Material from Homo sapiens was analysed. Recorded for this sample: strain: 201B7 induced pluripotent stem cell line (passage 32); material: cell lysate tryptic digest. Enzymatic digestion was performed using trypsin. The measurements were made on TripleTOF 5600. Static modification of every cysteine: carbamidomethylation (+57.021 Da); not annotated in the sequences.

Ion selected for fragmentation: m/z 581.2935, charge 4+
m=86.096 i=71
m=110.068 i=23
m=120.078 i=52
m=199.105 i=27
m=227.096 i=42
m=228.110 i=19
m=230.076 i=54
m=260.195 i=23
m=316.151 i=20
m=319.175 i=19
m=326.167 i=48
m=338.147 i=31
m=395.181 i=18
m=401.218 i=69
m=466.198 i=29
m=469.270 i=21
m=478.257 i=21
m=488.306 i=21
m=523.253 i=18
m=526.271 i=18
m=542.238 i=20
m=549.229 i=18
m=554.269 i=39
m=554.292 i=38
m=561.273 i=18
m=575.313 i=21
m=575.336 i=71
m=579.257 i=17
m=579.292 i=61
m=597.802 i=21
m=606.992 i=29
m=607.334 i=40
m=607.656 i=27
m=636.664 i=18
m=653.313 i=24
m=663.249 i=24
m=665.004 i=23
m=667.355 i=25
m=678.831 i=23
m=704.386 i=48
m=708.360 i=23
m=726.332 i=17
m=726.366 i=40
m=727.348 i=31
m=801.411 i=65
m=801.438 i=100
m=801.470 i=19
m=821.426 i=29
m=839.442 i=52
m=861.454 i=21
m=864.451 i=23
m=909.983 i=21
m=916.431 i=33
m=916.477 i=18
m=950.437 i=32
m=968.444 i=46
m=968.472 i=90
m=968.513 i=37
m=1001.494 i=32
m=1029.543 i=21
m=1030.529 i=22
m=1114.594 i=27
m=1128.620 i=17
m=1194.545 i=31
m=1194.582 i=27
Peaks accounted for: 86.10 is imm L/I, 110.07 is imm H, 120.08 is imm F, 260.20 is y2+, 316.15 is int ESV, 338.15 is b3+, 401.22 is y7++, 466.20 is b4+, 488.31 is y4+, 561.27 is b5-H2O+, 575.34 is y5+, 579.29 is b5+, 597.80 is b10++, 704.39 is y6+, 708.36 is b6-H2O+, 726.37 is b6+, 801.41 is b14-NH3++, 801.44 is y7+, 821.43 is b7-H2O+, 839.44 is b7+, 916.48 is y8+, 968.47 is b8+, 1029.54 is y9+, 1128.62 is y10+, 1194.58 is b10+
Likeliest peptide: EAHQLFLEPEVLDPESVELK
Assignment confidence: very high, 99%
Molecular formula: C105H164N24O35; Monoisotopic mass: 2321.1791 Da; Explained intensity: 49%; Cleavages seen: 14 of 19; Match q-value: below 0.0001; From protein: Flap endonuclease 1 (FEN1, P39748); Taxon: Homo sapiens; Neutral mass: 2321.145 Da